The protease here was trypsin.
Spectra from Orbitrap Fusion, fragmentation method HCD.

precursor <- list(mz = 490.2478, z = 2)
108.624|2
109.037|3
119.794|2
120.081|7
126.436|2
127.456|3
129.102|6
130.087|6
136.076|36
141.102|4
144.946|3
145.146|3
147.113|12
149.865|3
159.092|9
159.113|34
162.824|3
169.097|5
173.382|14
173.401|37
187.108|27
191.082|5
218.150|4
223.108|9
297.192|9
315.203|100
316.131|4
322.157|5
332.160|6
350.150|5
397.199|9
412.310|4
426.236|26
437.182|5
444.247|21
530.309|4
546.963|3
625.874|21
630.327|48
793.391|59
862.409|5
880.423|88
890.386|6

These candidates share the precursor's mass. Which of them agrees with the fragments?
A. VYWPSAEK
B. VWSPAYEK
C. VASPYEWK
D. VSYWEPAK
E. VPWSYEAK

Final answer: D, VSYWEPAK. Count of matched b and y ions: 2 for A, 2 for B, 2 for C, 9 for D and 3 for E.

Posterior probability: 99%
Fragment matches: y1 at 147.113, y2 at 218.150, y3 at 315.203, y4 at 444.247, y5 at 630.327, y6 at 793.391, y6 2+ at 397.199, y7 at 880.423, b2 at 187.108, y1-H2O at 129.102, y1-NH3 at 130.087, y3-H2O at 297.192, y4-H2O at 426.236, y7-H2O at 862.409, b2-H2O at 169.097, b3-H2O at 332.160, a2 at 159.113, internal WE at 316.131, internal YW-CO at 322.157, internal YW at 350.150, internal SYW at 437.182, imm. Y at 136.076, imm. W at 159.092